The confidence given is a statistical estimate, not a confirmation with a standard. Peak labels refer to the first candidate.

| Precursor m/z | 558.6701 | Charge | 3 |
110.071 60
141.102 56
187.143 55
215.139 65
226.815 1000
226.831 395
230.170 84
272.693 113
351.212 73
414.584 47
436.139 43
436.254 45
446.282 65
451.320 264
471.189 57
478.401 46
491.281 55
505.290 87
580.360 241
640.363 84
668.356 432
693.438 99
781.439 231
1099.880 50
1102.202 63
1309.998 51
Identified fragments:
668.356	b3
451.320	y1
580.360	y2
781.439	b4
693.438	y3
505.290	b2
640.363	a3
Best match: (tmtpro)-EAYIVTIEK(tmtpro) (confidence 0.99)
Modifications: a TMTpro tag on the N-terminus and a TMTpro tag on K9
Formula: C65[13C]14H130N12[15N]4O22
Matched intensity: 37%
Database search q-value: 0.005

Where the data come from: Protease for the digest: trypsin. The peptides were measured on Orbitrap Fusion Lumos.